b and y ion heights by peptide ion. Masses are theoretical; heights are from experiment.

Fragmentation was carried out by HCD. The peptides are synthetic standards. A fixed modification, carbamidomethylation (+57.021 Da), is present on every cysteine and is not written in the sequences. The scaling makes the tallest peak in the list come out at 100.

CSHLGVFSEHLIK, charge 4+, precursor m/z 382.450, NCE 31
147.113 = 100 = y1
193.068 = 5 = b3++
255.674 = 19 = y4++
260.197 = 36 = y2
278.121 = 6 = b5++
363.711 = 45 = y6++
373.281 = 29 = y3
385.129 = 57 = b3
401.189 = 5 = b7++
427.243 = 7 = y11+++
437.245 = 47 = y7++
510.340 = 44 = y4
515.290 = 6 = y9++
555.234 = 27 = b5
639.382 = 27 = y5
654.303 = 20 = b6
726.414 = 90 = y6
801.371 = 5 = b7
873.483 = 36 = y7

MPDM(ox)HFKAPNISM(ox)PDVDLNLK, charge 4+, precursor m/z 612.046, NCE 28
147.113 = 7 = y1
244.166 = 1 = y4++
260.197 = 2 = y2
344.127 = 2 = b3
374.240 = 7 = y3
457.253 = 43 = y8++
462.550 = 1 = b12+++
487.324 = 10 = y4
511.561 = 2 = b13+++
530.771 = 5 = y9++
582.255 = 2 = b15+++
593.263 = 13 = b10++
602.351 = 25 = y5
606.654 = 3 = y16+++
649.805 = 9 = b11++
693.321 = 14 = b12++
701.419 = 28 = y6
766.838 = 19 = b13++
772.045 = 2 = y20+++
816.446 = 15 = y7
913.499 = 100 = y8
974.422 = 2 = b8
1060.534 = 4 = y9

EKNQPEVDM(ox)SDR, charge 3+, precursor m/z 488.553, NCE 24
175.119 = 5 = y1
250.627 = 1 = b4++
258.145 = 1 = b2
262.610 = 6 = y4++
290.146 = 5 = y2
299.153 = 2 = b5++
320.124 = 25 = y5++
363.674 = 12 = b6++
369.658 = 20 = y6++
372.188 = 2 = b3
377.178 = 22 = y3
413.209 = 6 = b7++
434.179 = 1 = y7++
470.722 = 2 = b8++
482.706 = 87 = y8++
500.246 = 14 = b4
524.213 = 28 = y4
544.240 = 2 = b9++
546.735 = 1 = y9++
597.299 = 3 = b5
603.756 = 1 = y10++
639.240 = 100 = y5
667.804 = 5 = y11++
726.342 = 16 = b6
738.309 = 61 = y6
825.410 = 3 = b7
867.351 = 6 = y7
940.437 = 2 = b8
964.404 = 5 = y8

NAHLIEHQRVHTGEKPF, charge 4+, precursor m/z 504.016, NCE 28
166.086 = 3 = y1
186.087 = 16 = b2
263.139 = 85 = y2
323.146 = 19 = b3
339.676 = 11 = y6++
339.682 = 11 = b6++
391.234 = 6 = y3
408.212 = 3 = b7++
436.230 = 8 = b4
445.902 = 29 = y11+++
445.906 = 29 = b11+++
457.740 = 89 = y8++
479.588 = 2 = b12+++
488.916 = 7 = y12+++
520.277 = 3 = y4
526.611 = 19 = y13+++
535.791 = 7 = y9++
541.610 = 6 = b14+++
549.314 = 12 = b5
550.291 = 8 = b9++
564.306 = 59 = y14+++
577.298 = 19 = y5
584.308 = 18 = b15+++
599.820 = 24 = y10++
599.826 = 24 = b10++
609.992 = 100 = y15+++
633.671 = 16 = y16+++
668.349 = 30 = y11++
668.355 = 30 = b11++
678.346 = 20 = y6
678.357 = 20 = b6
732.871 = 14 = y12++
789.413 = 15 = y13++
811.911 = 8 = b14++
815.405 = 4 = y7
815.416 = 4 = b7
845.955 = 8 = y14++

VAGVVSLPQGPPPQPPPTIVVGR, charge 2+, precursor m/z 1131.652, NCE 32
171.113 = 3 = b2
175.119 = 5 = y1
228.134 = 12 = b3
232.140 = 12 = y2
327.203 = 23 = b4
331.209 = 7 = y3
426.271 = 4 = b5
430.277 = 10 = y4
513.303 = 3 = b6
626.387 = 8 = b7
629.369 = 17 = y12++
677.896 = 29 = y13++
706.406 = 9 = y14++
741.462 = 4 = y7
770.436 = 2 = y15++
818.962 = 42 = y16++
838.515 = 10 = y8
875.504 = 5 = y17++
908.520 = 2 = b10
935.567 = 100 = y9
1063.626 = 2 = y10
1160.679 = 16 = y11
1257.731 = 22 = y12
1327.737 = 2 = b14
1354.784 = 42 = y13
1411.806 = 20 = y14
1539.864 = 3 = y15
1636.917 = 79 = y16
1837.033 = 4 = y18

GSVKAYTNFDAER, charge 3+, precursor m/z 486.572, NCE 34
145.061 = 8 = b2
175.119 = 32 = y1
188.103 = 2 = y3++
244.129 = 1 = b3
303.666 = 1 = b6++
304.162 = 15 = y2
319.151 = 4 = y5++
372.224 = 4 = b4
375.199 = 100 = y3
443.261 = 15 = b5
490.226 = 80 = y4
606.325 = 18 = b6
607.794 = 2 = y10++
637.294 = 34 = y5
657.328 = 1 = y11++
707.372 = 7 = b7
751.337 = 11 = y6
821.415 = 6 = b8
852.385 = 2 = y7
1015.448 = 1 = y8
1086.485 = 2 = y9

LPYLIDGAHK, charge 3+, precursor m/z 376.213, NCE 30
147.113 = 17 = y1
178.108 = 13 = y3++
206.619 = 31 = y4++
211.144 = 96 = b2
284.172 = 37 = y2
355.209 = 14 = y3
374.207 = 100 = b3
412.230 = 69 = y4
458.748 = 10 = y8++
487.292 = 27 = b4
507.274 = 23 = y9++
527.257 = 76 = y5
640.341 = 54 = y6
753.425 = 63 = y7
916.489 = 30 = y8